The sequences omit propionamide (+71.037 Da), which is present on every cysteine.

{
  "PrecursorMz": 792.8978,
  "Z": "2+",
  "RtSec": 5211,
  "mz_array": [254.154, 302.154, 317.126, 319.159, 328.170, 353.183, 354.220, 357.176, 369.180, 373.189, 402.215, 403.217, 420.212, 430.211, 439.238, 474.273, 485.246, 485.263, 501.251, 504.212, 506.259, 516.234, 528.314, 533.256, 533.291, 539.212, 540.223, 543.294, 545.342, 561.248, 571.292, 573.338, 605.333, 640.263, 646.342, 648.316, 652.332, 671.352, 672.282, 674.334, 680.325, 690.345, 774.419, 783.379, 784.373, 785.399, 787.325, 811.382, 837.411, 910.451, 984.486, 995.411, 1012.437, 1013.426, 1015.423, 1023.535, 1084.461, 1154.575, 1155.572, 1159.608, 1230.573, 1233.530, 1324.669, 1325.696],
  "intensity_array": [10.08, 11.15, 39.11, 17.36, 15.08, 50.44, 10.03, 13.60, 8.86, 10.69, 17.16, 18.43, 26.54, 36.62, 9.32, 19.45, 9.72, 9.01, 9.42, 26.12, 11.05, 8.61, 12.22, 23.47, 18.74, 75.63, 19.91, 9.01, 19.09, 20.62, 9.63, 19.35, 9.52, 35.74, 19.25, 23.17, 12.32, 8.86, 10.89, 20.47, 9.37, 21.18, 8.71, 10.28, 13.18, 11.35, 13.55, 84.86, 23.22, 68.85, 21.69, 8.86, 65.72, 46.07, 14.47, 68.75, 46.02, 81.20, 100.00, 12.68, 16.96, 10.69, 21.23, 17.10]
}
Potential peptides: unidentified

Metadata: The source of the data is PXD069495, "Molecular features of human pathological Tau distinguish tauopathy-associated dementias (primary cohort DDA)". The sample comes from Homo sapiens. Experimental condition: material: cerebral cortex; clinical group: chronic traumatic encephalopathy; extract: sarkosyl-insoluble fraction. Cleaved with trypsin. Instrument | timsTOF Pro.